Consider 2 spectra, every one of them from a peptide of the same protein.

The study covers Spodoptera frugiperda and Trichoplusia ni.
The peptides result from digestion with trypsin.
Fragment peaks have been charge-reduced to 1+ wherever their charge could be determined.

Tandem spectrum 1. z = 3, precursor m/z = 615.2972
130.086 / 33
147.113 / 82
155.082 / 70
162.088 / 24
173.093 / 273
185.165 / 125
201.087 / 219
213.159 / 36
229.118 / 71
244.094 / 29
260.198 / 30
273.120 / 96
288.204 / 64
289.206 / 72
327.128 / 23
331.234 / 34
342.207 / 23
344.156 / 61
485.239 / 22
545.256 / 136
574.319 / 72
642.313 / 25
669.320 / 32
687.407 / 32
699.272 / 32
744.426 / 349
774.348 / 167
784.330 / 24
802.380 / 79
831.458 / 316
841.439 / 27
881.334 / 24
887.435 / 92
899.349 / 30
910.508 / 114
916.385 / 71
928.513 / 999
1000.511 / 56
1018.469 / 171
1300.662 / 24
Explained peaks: 147.113 (y1+ +K), 260.198 (y2+ +I), 331.234 (y3+ +A), 574.319 (y5+ +NE), 687.407 (y6+ +L), 744.426 (y7+ +G), 831.458 (y8+ +S), 928.513 (y9+ +P), 1300.662 (y13+), 201.087 (b2+ +AE), 916.385 (b10+), 130.086 (y1-NH3+), 910.508 (y9-H2O+), 642.313 (y13-NH3++), 327.128 (b4-H2O+), 784.330 (b9-H2O+), 899.349 (b10-NH3+), 173.093 (a2+), 244.094 (internal NE), 273.120 (internal SGQ), 344.156 (internal SGQA)
Putative IDs:
1. AESGQASGNNPSGLNEAIK, probability 99%

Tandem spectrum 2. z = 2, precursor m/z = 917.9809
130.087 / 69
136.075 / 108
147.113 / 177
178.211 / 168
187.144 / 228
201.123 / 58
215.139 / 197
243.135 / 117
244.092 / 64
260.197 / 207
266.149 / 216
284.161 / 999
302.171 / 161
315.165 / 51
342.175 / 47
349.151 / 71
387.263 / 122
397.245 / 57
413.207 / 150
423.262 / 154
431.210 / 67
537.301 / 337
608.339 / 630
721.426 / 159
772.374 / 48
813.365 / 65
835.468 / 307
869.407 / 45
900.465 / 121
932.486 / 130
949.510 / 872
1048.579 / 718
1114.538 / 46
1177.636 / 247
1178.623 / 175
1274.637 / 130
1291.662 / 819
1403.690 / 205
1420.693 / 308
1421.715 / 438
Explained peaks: 147.113 (y1+ +K), 260.197 (y2+ +I), 423.262 (y3+ +Y), 537.301 (y4+ +N), 608.339 (y5+ +A), 721.426 (y6+ +I), 835.468 (y7+ +N), 949.510 (y8+ +N), 1048.579 (y9+ +V), 1177.636 (y10+ +E), 1291.662 (y11+ +N), 1420.693 (y12+ +E), 201.123 (b2+ +LS), 302.171 (b3+ +T), 1114.538 (b10+), 130.087 (y1-NH3+), 932.486 (y8-NH3+), 1274.637 (y11-NH3+), 1403.690 (y12-NH3+), 284.161 (b3-H2O+), 397.245 (b4-H2O+), 187.144 (internal TL-CO), 215.139 (internal TL), 243.135 (internal LE), 244.092 (internal EN), 342.175 (internal NNI), 349.151 (internal ANY), 431.210 (internal STLE), 136.075 (imm(Y))
Putative IDs:
1. LSTLENEVNNIANYIK, probability 99%

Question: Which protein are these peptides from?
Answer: Alanine--tRNA ligase (LOC113501557, A0A7E5WDQ2, Trichoplusia ni).

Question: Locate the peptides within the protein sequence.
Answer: LSTLENEVNNIANYIK (767-782), AESGQASGNNPSGLNEAIK (937-955).

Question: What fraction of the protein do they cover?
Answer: 4% of the protein: 35 of 966 residues.